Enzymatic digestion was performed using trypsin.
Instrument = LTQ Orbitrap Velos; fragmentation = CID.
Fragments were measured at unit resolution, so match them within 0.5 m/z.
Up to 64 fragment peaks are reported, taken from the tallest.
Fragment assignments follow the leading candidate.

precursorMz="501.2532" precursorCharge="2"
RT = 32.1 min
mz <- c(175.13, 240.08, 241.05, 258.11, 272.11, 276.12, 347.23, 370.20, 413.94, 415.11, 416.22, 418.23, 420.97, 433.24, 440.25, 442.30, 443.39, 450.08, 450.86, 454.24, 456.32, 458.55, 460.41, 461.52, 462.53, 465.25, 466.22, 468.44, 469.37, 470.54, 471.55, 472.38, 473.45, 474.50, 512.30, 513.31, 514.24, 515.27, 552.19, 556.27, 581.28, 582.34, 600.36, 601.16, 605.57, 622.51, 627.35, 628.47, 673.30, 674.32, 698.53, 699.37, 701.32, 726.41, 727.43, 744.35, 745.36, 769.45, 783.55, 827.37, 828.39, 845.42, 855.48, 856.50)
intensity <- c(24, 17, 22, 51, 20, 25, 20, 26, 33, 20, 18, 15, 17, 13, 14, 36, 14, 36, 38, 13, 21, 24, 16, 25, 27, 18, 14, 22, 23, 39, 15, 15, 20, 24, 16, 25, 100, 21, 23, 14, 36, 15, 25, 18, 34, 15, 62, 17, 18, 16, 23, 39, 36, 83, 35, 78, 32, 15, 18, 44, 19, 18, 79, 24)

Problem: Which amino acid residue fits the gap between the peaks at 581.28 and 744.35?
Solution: For a gap of 163.07, the match is tyrosine (Y), with residue mass 163.06.

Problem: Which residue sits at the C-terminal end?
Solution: Arginine [R].

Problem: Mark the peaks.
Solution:
175.13  y1
581.28  y4
744.35  y5
450.86  y6++
258.11  b2
552.19  b4
699.37  b5
827.37  b6
433.24  y3-NH3
240.08  b2-H2O
241.05  b2-NH3
582.34  y4 iso1
745.36  y5 iso1
828.39  b6 iso1

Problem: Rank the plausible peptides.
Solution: TRYMFQR (prob. 99%)

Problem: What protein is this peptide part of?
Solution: Large ribosomal subunit protein eL21A (RPL21A, Q02753), residues 11 to 17 (other genes whose proteins hold it: 1).

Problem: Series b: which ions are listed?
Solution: b2, b4, b5 and b6.